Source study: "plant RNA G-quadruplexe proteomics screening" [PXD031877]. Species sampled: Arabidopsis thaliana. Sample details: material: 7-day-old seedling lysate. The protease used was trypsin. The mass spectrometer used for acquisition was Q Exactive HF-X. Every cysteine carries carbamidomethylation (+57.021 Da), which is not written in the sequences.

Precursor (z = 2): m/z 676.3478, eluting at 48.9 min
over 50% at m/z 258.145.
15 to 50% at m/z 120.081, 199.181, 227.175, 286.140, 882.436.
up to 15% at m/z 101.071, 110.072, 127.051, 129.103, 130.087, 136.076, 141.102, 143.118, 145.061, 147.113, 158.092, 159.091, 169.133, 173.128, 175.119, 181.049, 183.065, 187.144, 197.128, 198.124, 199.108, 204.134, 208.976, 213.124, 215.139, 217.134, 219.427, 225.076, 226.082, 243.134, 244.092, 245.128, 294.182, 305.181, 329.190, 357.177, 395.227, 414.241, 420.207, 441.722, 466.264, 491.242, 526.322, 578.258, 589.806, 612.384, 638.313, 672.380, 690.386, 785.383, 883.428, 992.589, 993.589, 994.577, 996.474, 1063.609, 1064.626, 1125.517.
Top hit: LLENPFFADSAK
Confidence: very strong
Modifications: none | Backbone bonds with an ion: 9 of 11 | Neutral mass: 1350.681 Da | Order taken from the database: S10-A11
Peak labels: 120.081 -> immonium F | 129.103 -> y1-H2O | 130.087 -> y1-NH3 | 147.113 -> y1 | 199.181 -> a2 | 227.175 -> b2 | 305.181 -> y3 | 357.177 -> int. LEN | 420.207 -> y4 | 441.722 -> y8 2+ | 491.242 -> y5 | 578.258 -> int. PFFAD | 638.313 -> y6 | 785.383 -> y7 | 882.436 -> y8 | 996.474 -> y9 | 1125.517 -> y10